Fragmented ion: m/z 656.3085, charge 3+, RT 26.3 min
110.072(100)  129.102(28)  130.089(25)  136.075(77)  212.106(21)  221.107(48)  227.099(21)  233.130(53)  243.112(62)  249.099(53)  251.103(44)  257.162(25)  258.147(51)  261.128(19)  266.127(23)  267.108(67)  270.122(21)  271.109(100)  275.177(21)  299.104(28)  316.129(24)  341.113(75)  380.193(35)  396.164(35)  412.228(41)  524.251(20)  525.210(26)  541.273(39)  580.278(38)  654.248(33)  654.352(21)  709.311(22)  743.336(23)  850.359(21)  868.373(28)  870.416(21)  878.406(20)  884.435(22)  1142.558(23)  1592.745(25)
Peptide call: NPYALEHEEETLEHQK (very likely, 90%)
PTMs: none; Monoisotopic mass: 1965.9068 Da; Mass error: -1.6 ppm; Share of listed intensity explained: 29%; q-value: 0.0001; Protein: Solute carrier family 9 member C1 (SLC9C1, G1SY82); Residues: 483-498; Measured neutral mass: 1965.904 Da
Ions assigned: {"y_3": 412.228, "y_4": 541.273, "y_5": 654.352, "y_7": 884.435, "y_13": 1592.745, "y_14++": 878.406, "y_1-H2O": 129.102, "y_2-H2O": 257.162, "internal LEH": 380.193, "imm(H)": 110.072, "imm(Y)": 136.075}

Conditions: Origin (species): Oryctolagus cuniculus cuniculus. The sample: strain: paternal line R; material: spermatozoa. The enzyme used for digestion was trypsin. The mass spectrometer was TripleTOF 5600.